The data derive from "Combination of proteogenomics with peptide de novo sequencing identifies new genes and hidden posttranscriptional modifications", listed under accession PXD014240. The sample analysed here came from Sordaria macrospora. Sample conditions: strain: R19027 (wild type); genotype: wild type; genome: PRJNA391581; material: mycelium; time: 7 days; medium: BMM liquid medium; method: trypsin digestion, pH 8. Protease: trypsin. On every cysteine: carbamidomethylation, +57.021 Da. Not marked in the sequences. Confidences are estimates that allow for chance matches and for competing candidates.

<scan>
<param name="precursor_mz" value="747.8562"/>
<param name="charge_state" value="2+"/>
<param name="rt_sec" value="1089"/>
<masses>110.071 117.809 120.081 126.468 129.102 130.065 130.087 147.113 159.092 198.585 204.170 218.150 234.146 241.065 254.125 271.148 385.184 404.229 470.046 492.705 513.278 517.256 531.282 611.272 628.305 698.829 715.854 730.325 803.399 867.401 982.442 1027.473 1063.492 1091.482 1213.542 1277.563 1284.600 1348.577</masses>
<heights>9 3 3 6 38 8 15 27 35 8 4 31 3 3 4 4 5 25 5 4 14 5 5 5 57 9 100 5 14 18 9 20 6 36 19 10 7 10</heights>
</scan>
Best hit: NRLEN[Deamidated]GSM[Oxidation]TAWAK
Estimated probability: 99%
PTMs: deamidation on N5 and oxidation on M8
Calculated monoisotopic mass: 1493.6933 Da
Bond coverage: 6 of 12
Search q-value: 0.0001
Taxon: Sordaria macrospora
Neutral mass: 1493.698 Da
Fragment ions:
y1-18: 129.102
y1-17: 130.087
y1: 147.113
immonium W: 159.092
y2: 218.150
b2-17: 254.125
b2: 271.148
y3: 404.229
b4: 513.278
b5-17: 611.272
b5: 628.305
precursor-64^2+: 715.854
y8-64: 803.399
y8: 867.401
y9: 982.442
b10-64: 1027.473
b10: 1091.482
b11: 1277.563
b12-64: 1284.600
b12: 1348.577